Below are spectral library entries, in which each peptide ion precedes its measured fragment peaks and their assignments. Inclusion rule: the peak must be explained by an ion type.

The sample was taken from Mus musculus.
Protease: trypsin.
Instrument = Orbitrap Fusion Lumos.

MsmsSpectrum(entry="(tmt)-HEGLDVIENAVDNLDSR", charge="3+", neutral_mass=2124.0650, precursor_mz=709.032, mz_values=np.array([175.119, 230.171, 262.151, 277.150, 367.230, 391.206, 440.740, 496.273, 553.294, 604.304, 666.379, 719.333, 781.405, 818.400, 880.471, 889.436, 986.448, 1115.499, 1132.527, 1133.530]), intensity_values=np.array([20, 17, 56, 10, 16, 100, 10, 12, 18, 12, 7, 20, 91, 13, 27, 7, 6, 8, 8, 9]), ion=["y1", "tag ion", "y2", "b3^2", "b1", "b5^2", "b6^2", "b2", "b3", "y5", "b4", "y6", "b5", "y7", "b6", "y8", "y9-NH3", "y10-NH3", "y10", "y10 iso1"])
Est. probability: 0.99

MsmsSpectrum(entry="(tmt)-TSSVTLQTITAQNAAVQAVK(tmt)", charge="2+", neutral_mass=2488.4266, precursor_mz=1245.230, mz_values=np.array([230.171, 257.125, 299.172, 303.224, 314.147, 331.219, 376.277, 418.251, 475.345, 477.288, 487.272, 505.283, 546.382, 576.356, 586.341, 604.351, 657.415, 674.441, 677.405, 687.388, 705.399, 773.510, 790.489, 800.473, 818.484, 844.546, 915.583, 918.549, 946.542, 1029.579, 1047.589, 1142.661, 1160.671, 1261.724]), intensity_values=np.array([100, 9, 10, 17, 11, 30, 81, 28, 38, 24, 17, 85, 46, 40, 14, 65, 10, 38, 13, 25, 89, 20, 11, 18, 51, 14, 9, 9, 53, 16, 33, 12, 11, 12]), ion=["tag ion", "internal-NAA", "internal-AVQ", "a1", "internal-AQN", "b1", "y1", "b2", "y2", "a3", "b3-H2O", "b3", "y3", "a4", "b4-H2O", "b4", "y4-NH3", "y4", "a5", "b5-H2O", "b5", "y5", "a6", "b6-H2O", "b6", "y6", "y7", "a7", "b7", "b8-H2O", "b8", "b9-H2O", "b9", "b10"])
Est. probability: 0.99

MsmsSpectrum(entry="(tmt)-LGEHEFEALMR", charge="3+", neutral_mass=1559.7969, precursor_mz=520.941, mz_values=np.array([120.081, 158.093, 175.119, 201.087, 230.171, 249.124, 277.119, 289.133, 306.160, 315.260, 333.693, 343.255, 348.156, 398.214, 400.276, 402.217, 419.244, 490.281, 501.324, 529.319, 536.270, 601.314, 619.324, 638.383, 666.378, 766.392, 877.424, 895.434]), intensity_values=np.array([13, 6, 21, 4, 13, 7, 9, 11, 6, 4, 36, 8, 11, 19, 19, 4, 5, 22, 32, 100, 4, 5, 20, 8, 12, 30, 5, 15]), ion=["F immonium", "y1-NH3", "y1", "internal-EA", "tag ion", "internal-EF-CO", "internal-EF", "y2-NH3", "y2", "a1", "b4^2", "b1", "internal-FEA", "b5^2", "b2", "y3-NH3", "y3", "y4", "a3", "b3", "b7^2", "y5-H2O", "y5", "a4", "b4", "y6", "y7-H2O", "y7"])
Est. probability: 0.99

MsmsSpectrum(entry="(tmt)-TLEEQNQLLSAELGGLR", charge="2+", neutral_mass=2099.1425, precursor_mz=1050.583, mz_values=np.array([158.093, 175.119, 230.171, 243.109, 303.223, 328.198, 331.218, 385.220, 402.247, 416.308, 444.302, 515.331, 545.350, 573.345, 674.393, 702.388, 715.411, 802.446, 830.447, 915.525, 944.488, 1028.610, 1044.550, 1072.547, 1185.631, 1270.710, 1398.770, 1399.773]), intensity_values=np.array([14, 48, 100, 21, 34, 9, 67, 14, 11, 17, 34, 36, 17, 54, 15, 38, 13, 27, 26, 15, 18, 12, 10, 24, 10, 11, 9, 12]), ion=["y1-NH3", "y1", "tag ion", "internal-QN", "a1", "y3-NH3", "b1", "y4-NH3", "y4", "a2", "b2", "y5", "a3", "b3", "a4", "b4", "y7", "y8", "b5", "y9", "b6", "y10", "a7", "b7", "b8", "y12", "y13", "y13 iso1"])
Est. probability: 0.99

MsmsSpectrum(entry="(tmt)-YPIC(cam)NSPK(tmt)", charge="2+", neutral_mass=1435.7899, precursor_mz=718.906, mz_values=np.array([133.043, 183.149, 211.144, 230.171, 275.081, 362.114, 365.239, 371.175, 376.277, 393.234, 473.329, 485.218, 490.287, 542.351, 560.361, 572.251, 575.376, 603.371, 674.404, 763.402, 817.409, 834.435, 849.450, 877.445, 936.482, 947.519, 964.478, 1027.547, 1044.572]), intensity_values=np.array([2, 12, 4, 100, 3, 3, 30, 4, 12, 35, 47, 2, 5, 2, 10, 3, 4, 6, 8, 4, 2, 16, 2, 5, 3, 3, 4, 3, 25]), ion=["C(cam) immonium", "internal-PI-CO", "internal-PI", "tag ion", "internal-C(cam)N", "internal-C(cam)NS", "a1", "internal-PIC(cam)", "y1", "b1", "y2", "internal-PIC(cam)N", "b2", "y3-H2O", "y3", "internal-PIC(cam)NS", "a3", "b3", "y4", "b4", "y5-NH3", "y5", "a5", "b5", "a6", "y6", "b6", "y7-NH3", "y7"])
Est. probability: 0.99

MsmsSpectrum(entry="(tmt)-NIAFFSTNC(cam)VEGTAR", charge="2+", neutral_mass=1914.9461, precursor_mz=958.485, mz_values=np.array([120.081, 133.043, 158.093, 175.119, 229.130, 230.171, 246.157, 275.082, 316.219, 344.214, 404.226, 429.303, 457.298, 500.341, 528.336, 533.269, 632.338, 647.410, 675.404, 792.369, 822.473, 906.412, 909.505, 1094.491, 1241.561, 1388.628, 1459.666]), intensity_values=np.array([18, 5, 9, 31, 7, 73, 7, 6, 28, 100, 35, 38, 45, 5, 51, 5, 5, 10, 36, 5, 15, 5, 7, 11, 10, 10, 13]), ion=["F immonium", "C(cam) immonium", "y1-NH3", "y1", "y2-NH3", "tag ion", "y2", "internal-NC(cam)", "a1", "b1", "y4", "a2", "b2", "a3", "b3", "y5", "y6", "a4", "b4", "y7", "b5", "y8", "b6", "y10", "y11", "y12", "y13"])
Est. probability: 0.99